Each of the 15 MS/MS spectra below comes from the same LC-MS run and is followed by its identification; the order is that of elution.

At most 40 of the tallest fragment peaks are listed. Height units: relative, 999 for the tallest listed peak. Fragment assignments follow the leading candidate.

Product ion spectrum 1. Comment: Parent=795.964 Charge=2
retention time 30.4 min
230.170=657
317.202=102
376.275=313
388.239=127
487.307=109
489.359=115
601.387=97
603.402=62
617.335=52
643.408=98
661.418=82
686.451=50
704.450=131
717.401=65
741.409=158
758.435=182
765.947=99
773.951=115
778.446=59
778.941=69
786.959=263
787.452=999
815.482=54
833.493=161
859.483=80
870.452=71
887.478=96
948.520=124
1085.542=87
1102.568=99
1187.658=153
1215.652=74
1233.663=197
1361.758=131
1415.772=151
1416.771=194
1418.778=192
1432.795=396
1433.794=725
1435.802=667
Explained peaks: y1 +K[+229.1629] at 376.275, y2 +L at 489.359, y3 +N at 603.402, y4 +T at 704.450, y5 +E at 833.493, y6 +D at 948.520, b1 +[+229.1629]-S at 317.202, b2 +A at 388.239, b3 +V at 487.307, b4 +R at 643.408, b5 +D at 758.435, b6 +E at 887.478, b8 +TN at 1102.568, b9 +L at 1215.652, y5-H2O at 815.482, b5-NH3 at 741.409, b6-NH3 at 870.452, b8-NH3 at 1085.542, a6 at 859.483, a9 at 1187.658, p-H2O^2 at 786.959, p-NH3^2 at 787.452, intact tag at 230.170
Interpretation: [+229.1629]-SAVRDETNLK[+229.1629]
Confidence: almost certain, 99%
Chemical formula: C62[13C]8H121N17[15N]2O22
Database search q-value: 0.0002

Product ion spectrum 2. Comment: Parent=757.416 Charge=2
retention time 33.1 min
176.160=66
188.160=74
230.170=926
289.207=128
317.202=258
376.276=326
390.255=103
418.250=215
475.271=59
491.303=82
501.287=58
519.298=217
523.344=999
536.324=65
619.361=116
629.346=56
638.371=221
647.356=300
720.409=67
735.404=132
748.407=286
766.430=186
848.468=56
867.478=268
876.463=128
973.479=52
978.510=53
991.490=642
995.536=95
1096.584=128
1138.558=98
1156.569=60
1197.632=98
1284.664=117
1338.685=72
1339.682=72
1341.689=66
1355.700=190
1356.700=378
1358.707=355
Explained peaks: y1 +K[+229.1629] at 376.276, y2 +F at 523.344, y3 +D at 638.371, y4 +Q at 766.430, y5 +T at 867.478, y6 +Q at 995.536, y7 +T at 1096.584, y8 +T at 1197.632, b1 +[+229.1629]-S at 317.202, b2 +T at 418.250, b3 +T at 519.298, b4 +Q at 647.356, b5 +T at 748.407, b6 +Q at 876.463, b7 +D at 991.490, b8 +F at 1138.558, y6-NH3 at 978.510, b3-H2O at 501.287, b4-H2O at 629.346, b7-H2O at 973.479, a1 at 289.207, a2 at 390.255, a3 at 491.303, a4 at 619.361, a5 at 720.409, a6 at 848.468, intact tag at 230.170
Interpretation: [+229.1629]-STTQTQDFK[+229.1629]
Confidence: almost certain, 99%
Chemical formula: C60[13C]8H110N14[15N]2O22
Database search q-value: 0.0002

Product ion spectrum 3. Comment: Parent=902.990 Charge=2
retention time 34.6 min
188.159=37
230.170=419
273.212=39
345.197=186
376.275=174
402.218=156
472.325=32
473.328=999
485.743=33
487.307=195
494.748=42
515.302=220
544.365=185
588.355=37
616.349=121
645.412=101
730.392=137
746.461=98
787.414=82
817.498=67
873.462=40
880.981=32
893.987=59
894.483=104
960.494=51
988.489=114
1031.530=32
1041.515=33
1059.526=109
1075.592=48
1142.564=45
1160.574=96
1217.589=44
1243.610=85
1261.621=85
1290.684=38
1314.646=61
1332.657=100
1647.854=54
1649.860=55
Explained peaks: y1 +K[+229.1629] at 376.275, y2 +P at 473.328, y3 +A at 544.365, y4 +T at 645.412, y5 +T at 746.461, y6 +A at 817.498, y9 +GNS at 1075.592, y11 +TN at 1290.684, b1 +[+229.1629]-D at 345.197, b2 +G at 402.218, b3 +L at 515.302, b4 +T at 616.349, b5 +N at 730.392, b6 +G at 787.414, b8 +NS at 988.489, b9 +A at 1059.526, b10 +T at 1160.574, b11 +T at 1261.621, b12 +A at 1332.657, b9-H2O at 1041.515, b10-H2O at 1142.564, b11-H2O at 1243.610, b12-H2O at 1314.646, a3 at 487.307, a4 at 588.355, a8 at 960.494, a9 at 1031.530, p-H2O^2 at 893.987, p-NH3^2 at 894.483, intact tag at 230.170
Interpretation: [+229.1629]-DGLTNGNSATTAPK[+229.1629]
Confidence: almost certain, 99%
Chemical formula: C70[13C]8H131N19[15N]2O27
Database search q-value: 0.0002

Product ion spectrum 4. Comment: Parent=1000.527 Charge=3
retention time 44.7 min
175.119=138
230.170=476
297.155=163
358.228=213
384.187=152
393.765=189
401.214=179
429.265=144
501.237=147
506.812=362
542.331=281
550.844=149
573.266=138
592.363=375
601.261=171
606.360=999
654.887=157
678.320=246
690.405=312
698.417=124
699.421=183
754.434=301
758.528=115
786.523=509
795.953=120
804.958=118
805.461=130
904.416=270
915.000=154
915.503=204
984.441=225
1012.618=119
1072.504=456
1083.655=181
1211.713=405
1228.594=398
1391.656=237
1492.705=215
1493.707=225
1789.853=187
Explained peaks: y1 +R at 175.119, y3 +PE at 401.214, y5 +NY at 678.320, y7 +PE at 904.416, y8^2 +P at 501.237, y9 +A at 1072.504, y11 +GV at 1228.594, y12 +Y at 1391.656, y13 +T at 1492.705, b1 +[+229.1629]-Q at 358.228, b2 +A at 429.265, b3 +K[+229.1629] at 786.523, b3^2 at 393.765, b5 +PE at 1012.618, b5^2 at 506.812, b6 +A at 1083.655, b6^2 at 542.331, b7 +Q at 1211.713, b7^2 at 606.360, b8^2 +P at 654.887, b9^2 +A at 690.405, b10^2 +Q at 754.434, b11^2 +T at 804.958, b13^2 +YG at 915.000, y3-NH3 at 384.187, y8-NH3 at 984.441, b11-H2O^2 at 795.953, a3 at 758.528, int AQP at 297.155, int PPENY at 601.261, intact tag at 230.170, b11^2 iso1 at 805.461, b13^2 iso1 at 915.503, y13 iso1 at 1493.707
Interpretation: [+229.1629]-QAK[+229.1629]PEAQPAQTYGVAPPENYPER
Confidence: almost certain, 99%
Chemical formula: C128[13C]8H209N33[15N]2O41
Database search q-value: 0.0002

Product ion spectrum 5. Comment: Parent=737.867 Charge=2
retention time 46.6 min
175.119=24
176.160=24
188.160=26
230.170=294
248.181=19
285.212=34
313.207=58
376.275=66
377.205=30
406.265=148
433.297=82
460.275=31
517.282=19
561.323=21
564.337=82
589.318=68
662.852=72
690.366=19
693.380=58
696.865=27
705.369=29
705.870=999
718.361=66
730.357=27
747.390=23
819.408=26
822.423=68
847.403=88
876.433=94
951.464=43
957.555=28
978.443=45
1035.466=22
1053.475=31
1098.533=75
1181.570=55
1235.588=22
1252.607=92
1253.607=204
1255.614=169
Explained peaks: y1 +K[+229.1629] at 376.275, y2 +G at 433.297, y3 +M at 564.337, y4 +E at 693.380, y5 +E at 822.423, y6 +E at 951.464, y7 +F at 1098.533, b1 +[+229.1629]-M[+15.9949] at 377.205, b2-CH4SO at 460.275, b3-CH4SO at 589.318, b4-CH4SO at 718.361, b5-CH4SO at 847.403, b6-CH4SO at 978.443, b7-CH4SO at 1035.466, p-CH4SO^2 at 705.870, intact tag at 230.170
Interpretation: [+229.1629]-M[+15.9949]FEEEMGK[+229.1629]
Confidence: highly likely, 90%
Chemical formula: C58[13C]8H105N11[15N]2O20S2
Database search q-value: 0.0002

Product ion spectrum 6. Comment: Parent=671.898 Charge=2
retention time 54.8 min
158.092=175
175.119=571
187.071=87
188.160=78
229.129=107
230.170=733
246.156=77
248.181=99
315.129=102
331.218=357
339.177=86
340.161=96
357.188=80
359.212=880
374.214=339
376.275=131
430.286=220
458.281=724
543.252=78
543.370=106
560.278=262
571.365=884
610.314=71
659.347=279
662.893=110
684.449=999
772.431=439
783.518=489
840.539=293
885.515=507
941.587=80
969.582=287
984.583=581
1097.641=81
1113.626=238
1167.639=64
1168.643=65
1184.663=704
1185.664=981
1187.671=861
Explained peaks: y1 +R at 175.119, y2 +A at 246.156, y3 +Q at 374.214, y5 +GE at 560.278, y6 +V at 659.347, y7 +L at 772.431, y8 +I at 885.515, y9 +V at 984.583, b1 +[+229.1629]-E at 359.212, b2 +V at 458.281, b3 +I at 571.365, b4 +L at 684.449, b5 +V at 783.518, b6 +G at 840.539, b7 +E at 969.582, b8 +Q at 1097.641, y1-NH3 at 158.092, y2-NH3 at 229.129, y3-NH3 at 357.188, y5-NH3 at 543.252, a1 at 331.218, a2 at 430.286, a3 at 543.370, a7 at 941.587, p-H2O^2 at 662.893, int GE at 187.071, int GEQ at 315.129, intact tag at 230.170
Interpretation: [+229.1629]-EVILVGEQAR
Confidence: almost certain, 99%
Chemical formula: C56[13C]4H104N15[15N]O18
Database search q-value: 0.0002

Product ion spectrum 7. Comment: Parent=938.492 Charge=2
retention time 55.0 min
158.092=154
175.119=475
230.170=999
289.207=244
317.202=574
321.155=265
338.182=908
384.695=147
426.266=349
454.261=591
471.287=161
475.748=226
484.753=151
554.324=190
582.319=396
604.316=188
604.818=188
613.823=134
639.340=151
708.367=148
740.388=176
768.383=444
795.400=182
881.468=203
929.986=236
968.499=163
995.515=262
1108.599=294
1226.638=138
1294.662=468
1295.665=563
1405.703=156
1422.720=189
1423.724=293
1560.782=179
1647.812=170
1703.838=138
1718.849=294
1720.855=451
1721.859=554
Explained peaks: y1 +R at 175.119, y2 +Y at 338.182, y6 at 708.367, y7 +S at 795.400, y9 +SL at 995.515, y10 +L at 1108.599, y12 +GE at 1294.662, y13 +Q at 1422.720, b1 +[+229.1629]-S at 317.202, b2 +H at 454.261, b3 +Q at 582.319, b4 +G at 639.340, b5 +E at 768.383, b6 +L at 881.468, b7 +S at 968.499, b7^2 at 484.753, y1-NH3 at 158.092, y2-NH3 at 321.155, y13-NH3 at 1405.703, b7-H2O^2 at 475.748, b10-H2O^2 at 604.316, a1 at 289.207, a2 at 426.266, a3 at 554.324, a5 at 740.388, p-NH3^2 at 929.986, intact tag at 230.170, b10-H2O^2 iso1 at 604.818, y12 iso1 at 1295.665, y13 iso1 at 1423.724
Interpretation: [+229.1629]-SHQGELSLSGIAEYR
Confidence: almost certain, 99%
Chemical formula: C78[13C]4H131N22[15N]O27
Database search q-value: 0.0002

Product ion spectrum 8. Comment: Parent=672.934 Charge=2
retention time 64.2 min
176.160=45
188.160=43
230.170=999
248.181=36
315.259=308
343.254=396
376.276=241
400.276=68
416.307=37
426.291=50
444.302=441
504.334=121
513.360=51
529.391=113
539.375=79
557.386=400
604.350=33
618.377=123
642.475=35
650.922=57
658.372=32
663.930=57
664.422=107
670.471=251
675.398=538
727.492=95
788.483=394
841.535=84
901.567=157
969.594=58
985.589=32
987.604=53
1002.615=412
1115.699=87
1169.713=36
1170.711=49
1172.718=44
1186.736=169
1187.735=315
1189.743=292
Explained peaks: y1 +K[+229.1629] at 376.276, y2 +Q at 504.334, y3 +N at 618.377, y4 +G at 675.398, y5 +I at 788.483, y6 +I at 901.567, y7 +T at 1002.615, b1 +[+229.1629]-I at 343.254, b2 +T at 444.302, b3 +I at 557.386, b4 +I at 670.471, b5 +G at 727.492, b6 +N at 841.535, b7 +Q at 969.594, y4-NH3 at 658.372, y7-NH3 at 985.589, b2-H2O at 426.291, b3-H2O at 539.375, a1 at 315.259, a2 at 416.307, a3 at 529.391, a4 at 642.475, p-H2O^2 at 663.930, p-NH3^2 at 664.422, intact tag at 230.170
Interpretation: [+229.1629]-ITIIGNQK[+229.1629]
Confidence: almost certain, 99%
Chemical formula: C55[13C]8H111N13[15N]2O16
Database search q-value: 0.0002

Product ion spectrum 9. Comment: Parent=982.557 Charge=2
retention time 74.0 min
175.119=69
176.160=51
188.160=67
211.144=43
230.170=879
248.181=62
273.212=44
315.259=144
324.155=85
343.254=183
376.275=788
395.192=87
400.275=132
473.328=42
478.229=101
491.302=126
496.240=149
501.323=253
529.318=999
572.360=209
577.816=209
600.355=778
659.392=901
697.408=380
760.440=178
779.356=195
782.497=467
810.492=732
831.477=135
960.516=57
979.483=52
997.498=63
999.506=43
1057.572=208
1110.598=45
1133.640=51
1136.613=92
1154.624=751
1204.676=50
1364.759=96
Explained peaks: y1 +K[+229.1629] at 376.275, y2 +D at 491.302, y4 +PA at 659.392, y5 +T at 760.440, y6 +A at 831.477, y7 +E at 960.516, y8 +P at 1057.572, y9 +P at 1154.624, y9^2 at 577.816, y11 +PL at 1364.759, b1 +[+229.1629]-L at 343.254, b2 +G at 400.275, b3 +E at 529.318, b4 +A at 600.355, b5 +P at 697.408, b6 +L at 810.492, b9 +PPE at 1133.640, b10 +A at 1204.676, y9-H2O at 1136.613, a1 at 315.259, a3 at 501.323, a4 at 572.360, a6 at 782.497, int PL at 211.144, int PPE at 324.155, int PPEA at 395.192, int PPEAT at 496.240, intact tag at 230.170
Interpretation: [+229.1629]-LGEAPLPPEATPADK[+229.1629]
Confidence: almost certain, 99%
Chemical formula: C83[13C]8H148N18[15N]2O27
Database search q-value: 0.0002

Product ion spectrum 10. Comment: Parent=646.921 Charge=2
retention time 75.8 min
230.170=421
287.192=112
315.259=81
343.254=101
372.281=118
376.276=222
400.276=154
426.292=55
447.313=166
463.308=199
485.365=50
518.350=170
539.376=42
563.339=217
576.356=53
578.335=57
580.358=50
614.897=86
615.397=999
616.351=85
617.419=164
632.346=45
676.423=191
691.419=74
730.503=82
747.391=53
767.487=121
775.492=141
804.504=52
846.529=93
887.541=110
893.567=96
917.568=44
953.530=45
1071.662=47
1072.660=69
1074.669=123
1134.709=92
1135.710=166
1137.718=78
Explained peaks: y1 +K[+229.1629] at 376.276, y2 +A at 447.313, y3 +A at 518.350, y4 +V at 617.419, y5 +I at 730.503, y6 +Y at 893.567, b1 +[+229.1629]-G at 287.192, b2 +I at 400.276, b3 +Y at 563.339, b4 +I at 676.423, b5 +V at 775.492, b6 +A at 846.529, b7 +A at 917.568, a2 at 372.281, intact tag at 230.170
Interpretation: [+229.1629]-GIYIVAAK[+229.1629]
Confidence: almost certain, 99%
Chemical formula: C56[13C]8H107N11[15N]2O14
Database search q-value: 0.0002

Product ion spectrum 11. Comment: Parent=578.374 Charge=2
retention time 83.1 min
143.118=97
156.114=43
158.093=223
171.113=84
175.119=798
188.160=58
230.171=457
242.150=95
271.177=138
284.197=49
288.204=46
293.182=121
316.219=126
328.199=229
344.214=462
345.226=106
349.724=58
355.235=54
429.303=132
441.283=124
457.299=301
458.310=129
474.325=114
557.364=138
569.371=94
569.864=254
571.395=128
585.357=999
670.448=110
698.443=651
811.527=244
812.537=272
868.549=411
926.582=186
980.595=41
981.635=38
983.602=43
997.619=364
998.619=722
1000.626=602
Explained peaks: y1 +R at 175.119, y2 +L at 288.204, y3 +G at 345.226, y4 +L at 458.310, y5 +I at 571.395, y7 +LQ at 812.537, b1 +[+229.1629]-N at 344.214, b2 +L at 457.299, b3 +Q at 585.357, b4 +I at 698.443, b5 +L at 811.527, b6 +G at 868.549, b7 +L at 981.635, y1-NH3 at 158.093, y2-NH3 at 271.177, y3-NH3 at 328.199, y4-NH3 at 441.283, a1 at 316.219, a2 at 429.303, a3 at 557.364, a4 at 670.448, p-H2O^2 at 569.371, p-NH3^2 at 569.864, int LG-CO at 143.118, int LG at 171.113, int LQ at 242.150, int ILG at 284.197, int LQI at 355.235, intact tag at 230.171
Interpretation: [+229.1629]-NLQILGLR
Confidence: almost certain, 99%
Chemical formula: C49[13C]4H95N14[15N]O13
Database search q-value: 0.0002

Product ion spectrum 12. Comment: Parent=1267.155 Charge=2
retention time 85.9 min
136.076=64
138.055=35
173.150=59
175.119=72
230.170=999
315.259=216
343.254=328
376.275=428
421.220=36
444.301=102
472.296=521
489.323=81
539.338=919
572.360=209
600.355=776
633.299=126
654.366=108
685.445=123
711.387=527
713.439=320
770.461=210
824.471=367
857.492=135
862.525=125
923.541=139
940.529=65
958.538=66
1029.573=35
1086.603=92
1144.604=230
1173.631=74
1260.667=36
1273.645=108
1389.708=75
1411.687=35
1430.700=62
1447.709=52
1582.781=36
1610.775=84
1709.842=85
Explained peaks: y1 +K[+229.1629] at 376.275, y2 +Y at 539.338, y3 +D at 654.366, y4 +G at 711.387, y5 +I at 824.471, y6 +V at 923.541, y7 +Y at 1086.603, y8 +S at 1173.631, y9 +S at 1260.667, y10 +E at 1389.708, b1 +[+229.1629]-I at 343.254, b2 +E at 472.296, b3 +Q at 600.355, b4 +I at 713.439, b5 +G at 770.461, b6 +S at 857.492, b7 +T at 958.538, b8 +A at 1029.573, b9 +D at 1144.604, b10 +E at 1273.645, b12 +SS at 1447.709, b13 +Y at 1610.775, b14 +V at 1709.842, b7-H2O at 940.529, a1 at 315.259, a2 at 444.301, a3 at 572.360, a4 at 685.445, a13 at 1582.781, immonium Y at 136.076, intact tag at 230.170
Interpretation: [+229.1629]-IEQIGSTADESSYVIGDYK[+229.1629]
Confidence: almost certain, 99%
Chemical formula: C106[13C]8H179N23[15N]2O39
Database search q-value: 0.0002

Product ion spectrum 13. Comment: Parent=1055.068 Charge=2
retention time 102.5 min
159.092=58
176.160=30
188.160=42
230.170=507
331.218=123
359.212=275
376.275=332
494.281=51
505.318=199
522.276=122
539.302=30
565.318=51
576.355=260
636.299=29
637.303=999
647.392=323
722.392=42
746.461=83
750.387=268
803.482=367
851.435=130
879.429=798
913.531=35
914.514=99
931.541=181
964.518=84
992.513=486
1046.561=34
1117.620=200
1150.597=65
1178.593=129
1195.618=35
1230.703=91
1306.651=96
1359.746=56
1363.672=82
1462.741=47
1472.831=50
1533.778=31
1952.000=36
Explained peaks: y1 +K[+229.1629] at 376.275, y2 +E at 505.318, y3 +A at 576.355, y4 +A at 647.392, y5 +V at 746.461, y6 +G at 803.482, y7 +Q at 931.541, y8 +W at 1117.620, y9 +L at 1230.703, y10 +E at 1359.746, y11 +I at 1472.831, b1 +[+229.1629]-E at 359.212, b2 +Y at 522.276, b3 +D at 637.303, b4 +I at 750.387, b5 +E at 879.429, b6 +L at 992.513, b7 +W at 1178.593, b8 +Q at 1306.651, b9 +G at 1363.672, b10 +V at 1462.741, b11 +A at 1533.778, y7-H2O at 913.531, y7-NH3 at 914.514, a1 at 331.218, a2 at 494.281, a4 at 722.392, a5 at 851.435, a6 at 964.518, a7 at 1150.597, p-NH3^2 at 1046.561, immonium W at 159.092, intact tag at 230.170
Interpretation: [+229.1629]-EYDIELWQGVAAEK[+229.1629]
Confidence: almost certain, 99%
Chemical formula: C91[13C]8H151N19[15N]2O29
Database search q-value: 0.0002

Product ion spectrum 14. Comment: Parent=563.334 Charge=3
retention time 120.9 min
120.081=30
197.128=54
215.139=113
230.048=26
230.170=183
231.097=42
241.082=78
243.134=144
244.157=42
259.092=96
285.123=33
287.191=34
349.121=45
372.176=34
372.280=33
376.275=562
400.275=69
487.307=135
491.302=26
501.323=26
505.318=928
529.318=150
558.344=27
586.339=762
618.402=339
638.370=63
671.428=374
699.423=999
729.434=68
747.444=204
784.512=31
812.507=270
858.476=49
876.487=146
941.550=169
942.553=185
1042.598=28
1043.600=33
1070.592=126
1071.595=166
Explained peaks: y1 +K[+229.1629] at 376.275, y2 +E at 505.318, y3 +I at 618.402, y4 +E at 747.444, y5 +E at 876.487, b1 +[+229.1629]-G at 287.191, b2 +L at 400.275, b3 +E at 529.318, b4 +G at 586.339, b5 +I at 699.423, b6 +I at 812.507, b7 +E at 941.550, b8 +E at 1070.592, y2-H2O at 487.307, y2-H2O^2 at 244.157, y4-H2O at 729.434, y5-H2O at 858.476, a2 at 372.280, a3 at 501.323, a4 at 558.344, a5 at 671.428, a6 at 784.512, a8 at 1042.598, int LE-CO at 215.139, int EE-CO at 231.097, int EE-H2O at 241.082, int LE at 243.134, int EE at 259.092, int IEE at 372.176, intact tag at 230.170, b7 iso1 at 942.553, a8 iso1 at 1043.600, b8 iso1 at 1071.595
Interpretation: [+229.1629]-GLEGIIEEIEK[+229.1629]
Confidence: almost certain, 99%
Chemical formula: C70[13C]8H132N14[15N]2O24
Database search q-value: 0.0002

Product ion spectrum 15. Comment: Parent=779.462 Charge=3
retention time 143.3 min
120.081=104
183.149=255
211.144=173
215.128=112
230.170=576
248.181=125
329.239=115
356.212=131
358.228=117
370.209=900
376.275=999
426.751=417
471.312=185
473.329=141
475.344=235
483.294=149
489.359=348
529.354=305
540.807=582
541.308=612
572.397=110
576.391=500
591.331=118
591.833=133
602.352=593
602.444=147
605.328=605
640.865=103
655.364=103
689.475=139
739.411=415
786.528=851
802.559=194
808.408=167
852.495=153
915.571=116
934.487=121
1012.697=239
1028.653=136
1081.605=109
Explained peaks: y1 +K[+229.1629] at 376.275, y2 +V at 475.344, y3 +T at 576.391, y4 +L at 689.475, y5 +P at 786.528, y6 +E at 915.571, y7 +L at 1028.653, b1 +[+229.1629]-Q at 358.228, b2 +I at 471.312, b3 +M at 602.352, b4 +H at 739.411, b4^2 at 370.209, b5 +I at 852.495, b5^2 at 426.751, b6^2 +I at 483.294, b7^2 +D at 540.807, b8^2 +E at 605.328, int PL-CO at 183.149, int PL at 211.144, intact tag at 230.170, b7^2 iso1 at 541.308
Interpretation: [+229.1629]-QIMHIIDEVLEPLTVK[+229.1629]
Confidence: almost certain, 99%
Chemical formula: C101[13C]8H184N22[15N]2O29S
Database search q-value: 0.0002

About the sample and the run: The sample comes from Drosophila melanogaster. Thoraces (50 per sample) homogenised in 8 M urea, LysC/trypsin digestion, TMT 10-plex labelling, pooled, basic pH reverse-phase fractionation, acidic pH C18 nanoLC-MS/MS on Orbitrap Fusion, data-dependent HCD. enzyme=trypsin. Measured on Orbitrap Fusion (HCD).